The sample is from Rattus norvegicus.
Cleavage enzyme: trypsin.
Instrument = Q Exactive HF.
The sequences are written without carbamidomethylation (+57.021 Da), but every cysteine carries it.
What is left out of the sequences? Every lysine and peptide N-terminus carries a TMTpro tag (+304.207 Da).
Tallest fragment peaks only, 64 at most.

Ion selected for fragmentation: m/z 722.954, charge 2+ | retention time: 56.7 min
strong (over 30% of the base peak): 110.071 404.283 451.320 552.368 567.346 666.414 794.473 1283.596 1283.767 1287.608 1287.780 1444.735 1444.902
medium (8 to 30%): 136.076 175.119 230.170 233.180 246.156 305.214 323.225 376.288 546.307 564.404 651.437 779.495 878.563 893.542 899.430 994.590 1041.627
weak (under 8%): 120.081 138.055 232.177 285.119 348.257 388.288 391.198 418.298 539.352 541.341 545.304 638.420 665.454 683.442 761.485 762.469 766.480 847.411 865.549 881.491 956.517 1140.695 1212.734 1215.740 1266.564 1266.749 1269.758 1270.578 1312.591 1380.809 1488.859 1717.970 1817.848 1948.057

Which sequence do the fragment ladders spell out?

The precursor's neutral mass is 1443.893 Da, given m/z 722.954 and charge 2+.

y series, reading in from the C-terminus, initial value water plus a proton (19.018):
y1 451.320: +432.302 = K(+304.21)
y2 552.368: +101.048 = T
y3 651.437: +99.069 = V
y4 779.495: +128.058 = Q
y5 878.563: +99.068 = V
y6 1041.627: +163.064 = Y
The gap from the last y ion to the whole peptide (MH+) is 403.27, which corresponds to V with the terminal +304.21

b series, N-terminal end first, starting from the mass of a proton (1.007):
b1 404.283: +403.276 = V with the terminal +304.21
b2 567.346: +163.063 = Y
b3 666.414: +99.068 = V
b4 794.473: +128.059 = Q
b5 893.542: +99.069 = V
b6 994.590: +101.048 = T
Spacing between the final b ion and MH+ minus water: 432.30 = K(+304.21)

VYVQVTK matches; calculated mass 1443.895 Da.

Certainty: 99%
Assigned peaks: 136.076 [Imm-Y], 305.214 [whole tag], 376.288 [a1], 391.198 [int(YVQ)], 404.283 [b1], 451.320 [y1], 539.352 [a2], 552.368 [y2], 567.346 [b2], 638.420 [a3], 651.437 [y3], 666.414 [b3], 761.485 [y4-18], 762.469 [y4-17], 766.480 [a4], 779.495 [y4], 794.473 [b4], 865.549 [a5], 878.563 [y5], 893.542 [b5], 994.590 [b6], 1041.627 [y6], 1444.902 [parent]